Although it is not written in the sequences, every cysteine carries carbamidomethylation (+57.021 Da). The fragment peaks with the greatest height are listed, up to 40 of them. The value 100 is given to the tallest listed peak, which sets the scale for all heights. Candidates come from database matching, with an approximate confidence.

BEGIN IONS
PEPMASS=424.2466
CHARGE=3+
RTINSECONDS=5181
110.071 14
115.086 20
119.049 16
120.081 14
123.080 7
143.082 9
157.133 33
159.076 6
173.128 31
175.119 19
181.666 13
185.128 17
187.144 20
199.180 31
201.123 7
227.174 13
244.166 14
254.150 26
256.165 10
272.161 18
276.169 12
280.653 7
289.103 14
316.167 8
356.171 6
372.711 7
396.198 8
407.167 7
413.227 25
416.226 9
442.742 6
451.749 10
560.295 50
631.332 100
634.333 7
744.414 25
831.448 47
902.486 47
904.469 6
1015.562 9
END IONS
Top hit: AAILASIAFHTR, probability 99%
Precursor mass error: -1.1 ppm
Share of listed intensity explained: 86%
Bonds covered: 10 of 11
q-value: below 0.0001
Organism: Mycobacterium tuberculosis
Fragment annotation: 175.119 y1, 276.169 y2, 413.227 y3, 560.295 y4, 280.653 y4^2+, 631.332 y5, 316.167 y5^2+, 744.414 y6, 372.711 y6^2+, 831.448 y7, 416.226 y7^2+, 902.486 y8, 451.749 y8^2+, 1015.562 y9, 143.082 b2, 256.165 b3, 396.198 y3-NH3, 442.742 y8-H2O^2+, 115.086 a2, 157.133 int. AI-CO, 159.076 int. AS, 173.128 int. SI-CO, 185.128 int. AI, 199.180 int. IL-CO, 201.123 int. SI, 227.174 int. IL, 254.150 int. LAS-H2O, 272.161 int. LAS, 356.171 int. AFH, 110.071 immonium H, 120.081 immonium F

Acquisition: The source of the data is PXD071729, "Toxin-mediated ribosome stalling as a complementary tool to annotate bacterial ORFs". Sample source (organism): Mycobacterium tuberculosis H37Rv. Digestion was done with trypsin. Data were collected on Orbitrap Eclipse.